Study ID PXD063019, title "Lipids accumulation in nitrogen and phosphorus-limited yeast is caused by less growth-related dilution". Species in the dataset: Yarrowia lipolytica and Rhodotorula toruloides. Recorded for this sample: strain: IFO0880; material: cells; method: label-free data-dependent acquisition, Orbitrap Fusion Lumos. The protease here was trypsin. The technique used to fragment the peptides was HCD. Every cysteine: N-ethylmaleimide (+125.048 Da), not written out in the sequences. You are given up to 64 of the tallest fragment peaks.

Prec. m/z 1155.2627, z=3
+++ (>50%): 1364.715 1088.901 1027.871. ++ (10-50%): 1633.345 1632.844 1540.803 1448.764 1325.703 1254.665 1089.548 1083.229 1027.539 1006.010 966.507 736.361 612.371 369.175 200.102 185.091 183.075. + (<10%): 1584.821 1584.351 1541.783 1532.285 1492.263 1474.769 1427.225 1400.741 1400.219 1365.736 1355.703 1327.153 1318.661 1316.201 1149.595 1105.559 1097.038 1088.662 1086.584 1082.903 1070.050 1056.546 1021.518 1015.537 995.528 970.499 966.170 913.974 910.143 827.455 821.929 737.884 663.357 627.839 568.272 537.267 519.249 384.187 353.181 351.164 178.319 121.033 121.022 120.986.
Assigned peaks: 612.37 [y6] | 827.46 [y8] | 1015.54 [y10] | 1086.58 [y11] | 1254.67 [y13] | 627.84 [y13^2+] | 1325.70 [y14] | 663.36 [y14^2+] | 1316.20 [y28^2+] | 1364.72 [y29^2+] | 1400.22 [y30^2+] | 1448.76 [y31^2+] | 1492.26 [y32^2+] | 1540.80 [y33^2+] | 1056.55 [y34^3+] | 1632.84 [y35^2+] | 1088.90 [y35^3+] | 200.10 [b2] | 384.19 [b4] | 568.27 [b6] | 736.36 [b8] | 1070.05 [b23^2+] | 1105.56 [b24^2+] | 1355.70 [y29-H2O^2+] | 1532.29 [y33-NH3^2+] | 183.08 [b2-NH3] | 1097.04 [b24-NH3^2+] | 1149.60 [precursor-NH3^3+] | 185.09 [int. PS] | 353.18 [int. PSPA] | 369.18 [int. PSPS] | 537.27 [int. PSPSPA] | 1633.35 [y35^2+ 13C]
Top hit: AQPSPSPAPPATSRPAPSPASSVAPAASTSQPPALSK
Assignment confidence: good, 90%
Modifications: none | Precursor error: -2.3 ppm | Matched intensity: 69% | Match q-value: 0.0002 | Taxon: Rhodotorula toruloides